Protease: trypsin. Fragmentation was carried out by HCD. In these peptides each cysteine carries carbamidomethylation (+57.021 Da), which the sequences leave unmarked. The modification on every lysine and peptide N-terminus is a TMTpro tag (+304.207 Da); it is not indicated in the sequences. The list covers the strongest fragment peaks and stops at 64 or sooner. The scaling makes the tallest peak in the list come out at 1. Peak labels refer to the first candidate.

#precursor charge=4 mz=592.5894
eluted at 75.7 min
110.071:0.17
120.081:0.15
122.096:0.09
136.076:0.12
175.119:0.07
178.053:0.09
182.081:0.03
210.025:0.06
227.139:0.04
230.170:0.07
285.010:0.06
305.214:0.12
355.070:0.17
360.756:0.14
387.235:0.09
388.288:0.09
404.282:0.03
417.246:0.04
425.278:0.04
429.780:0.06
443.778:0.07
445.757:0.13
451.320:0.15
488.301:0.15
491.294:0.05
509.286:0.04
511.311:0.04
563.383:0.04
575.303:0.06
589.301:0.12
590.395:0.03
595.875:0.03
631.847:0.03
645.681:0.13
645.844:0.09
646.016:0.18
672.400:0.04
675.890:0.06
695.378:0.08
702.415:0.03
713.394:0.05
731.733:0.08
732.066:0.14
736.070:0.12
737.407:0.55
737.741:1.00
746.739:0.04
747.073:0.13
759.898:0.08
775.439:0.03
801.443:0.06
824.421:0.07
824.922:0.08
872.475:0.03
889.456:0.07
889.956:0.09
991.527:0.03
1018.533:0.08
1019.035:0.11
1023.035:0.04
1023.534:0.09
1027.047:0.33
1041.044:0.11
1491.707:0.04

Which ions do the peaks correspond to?
451.320 = y1 | 360.756 = y3²⁺ | 589.301 = b7²⁺ | 305.214 = cleaved tag | 645.844 = b8²⁺ | 695.378 = b9²⁺ | 759.898 = b10²⁺ | 824.922 = b11²⁺+i | 824.421 = b11²⁺ | 801.443 = b4-NH3 | 675.890 = y8²⁺ | 672.400 = b3-NH3 | 425.278 = y4²⁺ | 509.286 = b6²⁺ | 775.439 = y10²⁺ | 590.395 = y2-NH3 | 404.282 = b1 | 872.475 = b5-NH3 | 595.875 = y7²⁺

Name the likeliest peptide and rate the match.
* VREEAQCLVEELRK	almost certain, 99%